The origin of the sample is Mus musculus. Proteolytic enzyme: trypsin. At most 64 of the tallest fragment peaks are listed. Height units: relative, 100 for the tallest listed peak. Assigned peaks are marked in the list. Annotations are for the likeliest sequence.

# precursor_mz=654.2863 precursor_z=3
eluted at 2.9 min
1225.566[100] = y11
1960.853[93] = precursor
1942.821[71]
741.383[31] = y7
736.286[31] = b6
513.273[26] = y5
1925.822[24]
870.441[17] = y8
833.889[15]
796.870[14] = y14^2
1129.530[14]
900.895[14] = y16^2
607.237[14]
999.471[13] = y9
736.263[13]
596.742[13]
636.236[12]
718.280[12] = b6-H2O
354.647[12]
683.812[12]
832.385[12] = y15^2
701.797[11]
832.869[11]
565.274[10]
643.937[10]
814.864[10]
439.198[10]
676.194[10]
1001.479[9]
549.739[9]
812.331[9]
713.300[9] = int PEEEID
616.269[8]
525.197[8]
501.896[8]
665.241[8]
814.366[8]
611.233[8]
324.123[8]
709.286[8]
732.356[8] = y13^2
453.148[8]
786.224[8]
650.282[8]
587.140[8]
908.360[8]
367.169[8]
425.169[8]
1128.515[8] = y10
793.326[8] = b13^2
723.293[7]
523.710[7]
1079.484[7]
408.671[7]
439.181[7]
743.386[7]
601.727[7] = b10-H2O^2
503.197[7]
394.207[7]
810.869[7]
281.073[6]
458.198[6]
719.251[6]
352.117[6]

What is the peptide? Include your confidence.
  C(cam)HAEHTPEEEIDHTGAK (confidence 99%)

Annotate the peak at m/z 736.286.
Peak m/z 736.286 -> b6: the first 6 residues (CHAEHT), charge 1+.

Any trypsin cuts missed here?
None present.